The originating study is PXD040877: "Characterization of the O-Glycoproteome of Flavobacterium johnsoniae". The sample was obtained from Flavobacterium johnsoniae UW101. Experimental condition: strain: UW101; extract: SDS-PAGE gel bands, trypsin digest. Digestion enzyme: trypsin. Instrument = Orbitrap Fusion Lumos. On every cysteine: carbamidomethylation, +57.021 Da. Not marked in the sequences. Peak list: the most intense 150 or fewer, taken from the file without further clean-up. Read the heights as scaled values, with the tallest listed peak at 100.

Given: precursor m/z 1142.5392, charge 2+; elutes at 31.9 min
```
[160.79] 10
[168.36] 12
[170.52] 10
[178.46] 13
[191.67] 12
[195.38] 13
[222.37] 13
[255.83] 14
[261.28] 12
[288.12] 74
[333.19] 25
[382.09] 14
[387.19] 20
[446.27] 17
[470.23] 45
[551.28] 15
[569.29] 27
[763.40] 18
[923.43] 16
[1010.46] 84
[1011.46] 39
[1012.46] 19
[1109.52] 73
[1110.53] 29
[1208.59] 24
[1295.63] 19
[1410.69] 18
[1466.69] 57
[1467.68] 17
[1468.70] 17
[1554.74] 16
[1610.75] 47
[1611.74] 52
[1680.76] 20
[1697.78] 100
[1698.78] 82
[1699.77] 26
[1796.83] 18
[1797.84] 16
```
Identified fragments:
288.12 → b3+
333.19 → y3+
387.19 → b4+
446.27 → y4+
470.23 → b5-H2O+
569.29 → b6-H2O+
763.40 → y7+
923.43 → y8+
1010.46 → y9+
1011.46 → y9+ isotope
1012.46 → y9+ 2nd isotope
1109.52 → y10+
1110.53 → y10+ isotope
1208.59 → y11+
1295.63 → y12+
1466.69 → y14+
1610.75 → y16+
1611.74 → y16+ isotope
1680.76 → y17-NH3+
1697.78 → y17+
1698.78 → y17+ isotope
1699.77 → y17+ 2nd isotope
1796.83 → y18+
1797.84 → y18+ isotope
Sequence: TADVTVSGSGNSVVSCETSLTGR
Conf.: 99%
Alternatives: -
Modifications: only the fixed ones | Bond coverage: 14 of 22 | Neutral mass: 2283.064 Da | Residues whose order the peaks leave open: T1-D3, G8-S9, G10-N11, E17-S19, T21-R23